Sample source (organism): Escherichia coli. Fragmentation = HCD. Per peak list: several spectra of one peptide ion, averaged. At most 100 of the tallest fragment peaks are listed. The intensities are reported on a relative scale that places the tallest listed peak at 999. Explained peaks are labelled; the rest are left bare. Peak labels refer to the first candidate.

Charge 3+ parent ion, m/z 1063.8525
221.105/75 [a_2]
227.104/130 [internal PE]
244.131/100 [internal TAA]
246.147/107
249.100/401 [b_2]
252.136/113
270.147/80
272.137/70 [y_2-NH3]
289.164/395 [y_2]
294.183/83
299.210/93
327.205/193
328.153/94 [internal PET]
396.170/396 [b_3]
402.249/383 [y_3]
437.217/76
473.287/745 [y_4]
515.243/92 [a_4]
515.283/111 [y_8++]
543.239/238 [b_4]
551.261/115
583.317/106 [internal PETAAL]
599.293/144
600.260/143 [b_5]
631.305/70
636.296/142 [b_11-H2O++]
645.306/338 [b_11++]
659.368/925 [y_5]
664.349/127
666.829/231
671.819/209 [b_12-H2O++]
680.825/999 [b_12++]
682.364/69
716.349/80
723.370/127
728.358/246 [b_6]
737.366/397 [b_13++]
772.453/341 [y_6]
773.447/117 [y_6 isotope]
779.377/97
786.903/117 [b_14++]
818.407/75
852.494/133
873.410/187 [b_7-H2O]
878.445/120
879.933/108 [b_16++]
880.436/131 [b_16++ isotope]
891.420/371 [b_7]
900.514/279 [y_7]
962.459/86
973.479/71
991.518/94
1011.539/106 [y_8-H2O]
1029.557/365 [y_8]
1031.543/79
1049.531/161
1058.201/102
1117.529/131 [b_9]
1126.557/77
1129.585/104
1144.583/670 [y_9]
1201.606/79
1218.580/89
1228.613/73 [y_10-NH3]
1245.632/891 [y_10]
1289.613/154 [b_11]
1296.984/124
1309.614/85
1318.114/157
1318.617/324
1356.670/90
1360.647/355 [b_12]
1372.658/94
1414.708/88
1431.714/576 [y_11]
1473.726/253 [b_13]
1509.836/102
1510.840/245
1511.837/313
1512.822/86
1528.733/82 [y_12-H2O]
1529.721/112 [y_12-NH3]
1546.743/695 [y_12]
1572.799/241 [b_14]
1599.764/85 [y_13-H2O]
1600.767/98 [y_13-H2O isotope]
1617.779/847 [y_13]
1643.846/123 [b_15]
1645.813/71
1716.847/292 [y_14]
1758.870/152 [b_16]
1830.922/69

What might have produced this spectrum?
E[-18.0106]HFFGKYPETAALVADWTDEQIWALNR
Match confidence: 0.99

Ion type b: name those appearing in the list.
b2, b3, b4, b5, b6, b7, b9, b11, b12, b13, b14, b15 and b16.